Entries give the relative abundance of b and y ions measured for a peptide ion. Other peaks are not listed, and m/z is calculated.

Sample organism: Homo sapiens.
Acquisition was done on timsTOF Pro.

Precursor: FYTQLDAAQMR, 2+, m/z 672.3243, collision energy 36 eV
1033.510:100 = y9, 932.462:96 = y8
576.292:73 = y5, 804.403:70 = y7
691.319:67 = y6, 768.356:49 = b6
505.255:41 = y4, 311.139:31 = b2
1196.573:22 = y10

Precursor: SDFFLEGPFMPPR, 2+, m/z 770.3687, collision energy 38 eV
369.224:100 = y3, 350.135:82 = b3
796.351:80 = b7, 1268.566:71 = b11
610.287:69 = b5, 801.408:61 = y7
497.203:60 = b4, 893.404:59 = b8
1043.534:55 = y9, 1171.513:49 = b10
930.450:45 = y8, 744.386:42 = y6
500.265:35 = y4, 739.330:34 = b6
1190.603:20 = y10

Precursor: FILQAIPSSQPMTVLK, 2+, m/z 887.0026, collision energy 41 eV
686.424:100 = b6, 573.340:64 = b5
1087.582:61 = y10, 374.244:59 = b3
502.302:56 = b4, 1200.666:47 = y11
688.406:46 = y6, 990.529:45 = y9
1271.703:43 = y12, 903.497:42 = y8
261.160:41 = b2, 816.465:39 = y7
1313.692:27 = b12

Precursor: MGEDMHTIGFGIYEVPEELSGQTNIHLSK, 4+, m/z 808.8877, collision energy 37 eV
972.489:100 = y17^2, 728.376:96 = y13^2
588.744:77 = b11^2, 470.764:73 = y8^2
486.699:68 = b9^2, 826.436:68 = y15^2
890.957:65 = y16^2, 645.286:63 = b12^2
791.339:59 = b14^2, 1159.587:58 = y21^2
1581.671:56 = b14, 1084.575:56 = y10
433.139:55 = b4, 972.391:49 = b9
1176.481:49 = b11, 484.288:48 = y4
347.229:46 = y3, 776.902:38 = y14^2
915.370:35 = b8, 1261.564:33 = b23^2
997.543:32 = y9, 802.286:29 = b7
1119.460:29 = b10, 940.521:26 = y8
1552.797:23 = y14, 812.462:21 = y7
597.372:20 = y5, 1326.701:20 = y12

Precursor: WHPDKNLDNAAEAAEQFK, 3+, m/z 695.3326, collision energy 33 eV
696.321:100 = b12^2, 774.886:97 = y14^2
880.926:91 = y16^2, 893.436:83 = y8
324.146:80 = b2, 596.281:75 = b10^2
446.227:61 = b7^2, 1006.474:57 = b8
422.240:56 = y3, 964.473:56 = y9
693.357:45 = y6, 822.399:38 = y7
1193.543:27 = y11

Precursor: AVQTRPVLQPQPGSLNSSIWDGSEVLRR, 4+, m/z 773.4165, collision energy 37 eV
865.525:100 = b8, 1001.011:100 = y18^2
993.584:96 = b9, 936.982:94 = y17^2
816.429:86 = y14^2, 702.865:82 = y12^2
497.296:77 = b9^2, 408.738:75 = y7^2
752.441:61 = b7, 888.455:58 = y16^2
1049.537:54 = y19^2, 1113.567:53 = y20^2
759.887:42 = y13^2, 1090.637:42 = b10
816.469:19 = y7, 1404.723:7 = y12
859.945:6 = y15^2